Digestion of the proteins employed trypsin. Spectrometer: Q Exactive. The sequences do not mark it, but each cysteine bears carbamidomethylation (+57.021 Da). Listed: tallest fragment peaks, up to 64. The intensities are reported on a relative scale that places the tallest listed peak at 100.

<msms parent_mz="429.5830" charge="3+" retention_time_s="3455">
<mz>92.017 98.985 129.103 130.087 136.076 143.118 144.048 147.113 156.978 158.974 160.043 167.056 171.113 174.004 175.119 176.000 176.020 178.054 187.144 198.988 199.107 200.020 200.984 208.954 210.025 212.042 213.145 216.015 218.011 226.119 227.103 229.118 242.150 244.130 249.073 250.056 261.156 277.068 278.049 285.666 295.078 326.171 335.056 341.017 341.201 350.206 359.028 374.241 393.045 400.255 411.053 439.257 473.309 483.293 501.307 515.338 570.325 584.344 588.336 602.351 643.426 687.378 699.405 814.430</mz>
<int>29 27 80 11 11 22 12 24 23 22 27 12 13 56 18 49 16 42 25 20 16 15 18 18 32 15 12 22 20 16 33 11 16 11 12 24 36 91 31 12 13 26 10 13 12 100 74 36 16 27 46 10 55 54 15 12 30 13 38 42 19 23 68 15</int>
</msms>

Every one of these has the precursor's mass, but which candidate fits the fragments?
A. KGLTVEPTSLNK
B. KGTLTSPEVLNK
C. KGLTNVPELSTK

Answer: B
Matched fragment ions of the b and y series: 4 for A, 11 for B and 2 for C.

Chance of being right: 0.99
Fragment ions: y1-18 at 129.10, y1-17 at 130.09, y1 at 147.11, b5-18^2 at 242.15, y2-17 at 244.13, y2 at 261.16, b6-18^2 at 285.67, internal PEV at 326.17, y6-18^2 at 341.20, y6^2 at 350.21, y3 at 374.24, b4 at 400.26, internal PEVL at 439.26, y4 at 473.31, b5-18 at 483.29, b5 at 501.31, b6-18 at 570.33, y5-18 at 584.34, b6 at 588.34, y5 at 602.35, y6 at 699.41, b8 at 814.43